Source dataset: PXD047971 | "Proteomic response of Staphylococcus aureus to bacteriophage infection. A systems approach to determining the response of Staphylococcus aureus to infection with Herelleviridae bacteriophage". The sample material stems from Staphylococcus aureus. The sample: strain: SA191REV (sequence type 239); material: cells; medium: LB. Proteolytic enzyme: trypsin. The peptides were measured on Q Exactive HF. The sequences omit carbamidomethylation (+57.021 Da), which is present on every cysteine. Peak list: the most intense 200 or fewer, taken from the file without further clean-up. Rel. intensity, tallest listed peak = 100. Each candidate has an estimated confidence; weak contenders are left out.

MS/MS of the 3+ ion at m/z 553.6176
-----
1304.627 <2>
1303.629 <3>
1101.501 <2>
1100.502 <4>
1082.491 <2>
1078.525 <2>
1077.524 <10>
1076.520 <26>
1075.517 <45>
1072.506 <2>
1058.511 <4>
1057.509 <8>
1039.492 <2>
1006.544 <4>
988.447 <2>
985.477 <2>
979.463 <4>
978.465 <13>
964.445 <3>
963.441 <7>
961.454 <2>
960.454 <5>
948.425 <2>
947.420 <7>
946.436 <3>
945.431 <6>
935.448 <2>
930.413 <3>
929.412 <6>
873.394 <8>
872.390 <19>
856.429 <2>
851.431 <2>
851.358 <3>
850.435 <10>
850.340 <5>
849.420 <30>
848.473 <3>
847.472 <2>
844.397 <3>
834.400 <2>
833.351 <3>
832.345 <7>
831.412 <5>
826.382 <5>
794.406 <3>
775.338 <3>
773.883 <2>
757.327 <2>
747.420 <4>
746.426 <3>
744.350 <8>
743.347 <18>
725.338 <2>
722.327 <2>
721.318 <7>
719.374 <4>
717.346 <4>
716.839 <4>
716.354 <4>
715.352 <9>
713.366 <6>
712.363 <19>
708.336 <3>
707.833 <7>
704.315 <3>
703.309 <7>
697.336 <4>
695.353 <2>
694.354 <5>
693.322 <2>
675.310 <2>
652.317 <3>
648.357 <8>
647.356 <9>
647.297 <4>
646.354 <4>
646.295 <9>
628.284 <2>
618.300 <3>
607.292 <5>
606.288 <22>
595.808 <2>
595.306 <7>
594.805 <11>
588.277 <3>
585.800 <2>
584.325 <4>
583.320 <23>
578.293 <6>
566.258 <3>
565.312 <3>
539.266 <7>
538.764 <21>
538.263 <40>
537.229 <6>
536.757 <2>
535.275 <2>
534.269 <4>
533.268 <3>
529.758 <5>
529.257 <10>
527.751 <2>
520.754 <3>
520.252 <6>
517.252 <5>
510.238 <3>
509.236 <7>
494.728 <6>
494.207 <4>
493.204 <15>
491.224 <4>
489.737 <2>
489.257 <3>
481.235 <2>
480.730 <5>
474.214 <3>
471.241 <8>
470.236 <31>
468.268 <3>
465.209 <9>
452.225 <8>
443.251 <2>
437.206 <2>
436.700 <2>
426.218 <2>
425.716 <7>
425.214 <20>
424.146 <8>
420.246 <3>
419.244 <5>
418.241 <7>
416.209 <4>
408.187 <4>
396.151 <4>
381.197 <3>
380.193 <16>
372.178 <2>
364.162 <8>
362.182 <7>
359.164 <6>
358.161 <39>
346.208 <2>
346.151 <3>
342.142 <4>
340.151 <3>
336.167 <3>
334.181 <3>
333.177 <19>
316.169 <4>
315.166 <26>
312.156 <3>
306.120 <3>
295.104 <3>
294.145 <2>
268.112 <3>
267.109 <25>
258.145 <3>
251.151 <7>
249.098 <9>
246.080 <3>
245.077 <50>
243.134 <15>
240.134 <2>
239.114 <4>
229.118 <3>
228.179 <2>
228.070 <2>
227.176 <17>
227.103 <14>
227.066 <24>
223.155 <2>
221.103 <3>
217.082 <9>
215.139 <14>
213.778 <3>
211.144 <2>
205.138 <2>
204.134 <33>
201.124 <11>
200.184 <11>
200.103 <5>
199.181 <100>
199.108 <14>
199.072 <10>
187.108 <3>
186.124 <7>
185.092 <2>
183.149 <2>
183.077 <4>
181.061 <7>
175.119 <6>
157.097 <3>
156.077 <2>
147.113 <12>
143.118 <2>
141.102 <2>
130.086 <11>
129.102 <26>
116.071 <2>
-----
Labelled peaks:
- 147.113: y1
- 204.134: y2
- 333.177: y3
- 470.236: y4
- 583.320: y5
- 712.363: y6
- 849.420: y7
- 425.214: y7²⁺
- 978.465: y8
- 489.737: y8²⁺
- 1075.517: y9
- 538.263: y9²⁺
- 594.805: y10²⁺
- 1303.629: y11
- 652.317: y11²⁺
- 716.839: y12²⁺
- 227.176: b2
- 129.102: y1-H2O
- 130.086: y1-NH3
- 186.124: y2-H2O
- 187.108: y2-NH3
- 315.166: y3-H2O
- 452.225: y4-H2O
- 565.312: y5-H2O
- 694.354: y6-H2O
- 831.412: y7-H2O
- 416.209: y7-H2O²⁺
- 960.454: y8-H2O
- 480.730: y8-H2O²⁺
- 1057.509: y9-H2O
- 529.257: y9-H2O²⁺
- 585.800: y10-H2O²⁺
- 707.833: y12-H2O²⁺
- 199.181: a2
- 183.149: int. LP-CO
- 199.108: int. PE-CO
- 201.124: int. DL-CO
- 211.144: int. LP
- 215.139: int. IE-CO
- 217.082: int. ED-CO
- 223.155: int. LH-CO
- 227.066: int. ED-H2O
- 227.103: int. PE
- 229.118: int. DL
- 239.114: int. EH-CO
- 243.134: int. IE
- 245.077: int. ED
- 249.098: int. EH-H2O
- 251.151: int. LH
- 267.109: int. EH
- 340.151: int. IED-H2O
- 346.151: int. PEH-H2O
- 358.161: int. IED
- 362.182: int. HEL-H2O
- 364.162: int. PEH
- 380.193: int. HEL
- 396.151: int. EHE
- 493.204: int. PEHE
- 509.236: int. EHEL
- 517.252: int. HELH
- 606.288: int. PEHEL
- 743.347: int. PEHELH
- 200.184: a2+i
- 205.138: y2+i
- 228.070: int. ED-H2O+i
- 228.179: b2+i
- 246.080: int. ED+i
- 268.112: int. EH+i
- 316.169: y3-H2O+i
- 334.181: y3+i
- 359.164: int. IED+i
- 381.197: int. HEL+i
- 425.716: y7²⁺+i
- 426.218: y7²⁺+2i
- 471.241: y4+i
- 481.235: y8-H2O²⁺+i
- 494.207: int. PEHE+i
- 510.238: int. EHEL+i
- 529.758: y9-H2O²⁺+i
- 538.764: y9²⁺+i
- 539.266: y9²⁺+2i
- 584.325: y5+i
- 595.306: y10²⁺+i
- 595.808: y10²⁺+2i
- 607.292: int. PEHEL+i
- 695.353: y6-H2O+i
- 708.336: y12-H2O²⁺+i
- 713.366: y6+i
- 717.346: y12²⁺+i
- 744.350: int. PEHELH+i
- 961.454: y8-H2O+i
- 979.463: y8+i
- 1058.511: y9-H2O+i
- 1076.520: y9+i
- 1077.524: y9+2i
- 1078.525: y9+3i
- 1304.627: y11+i
Ranking: {"IIEDLPEHELHEGK": "99%"}
Formula: C73H115N19O25 | Calculated mass: 1657.8312 Da | Mass error: -0.1 ppm | Intensity explained: 73% | Cleavages seen: 12 of 13 | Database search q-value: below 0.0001 | Observed mass: 1657.831 Da
Probably co-isolated: VGTTVLDGSVR (2+), giving b2 157.097, y1 175.119, b3 258.145, y4 418.241, y5 533.268, y6 646.354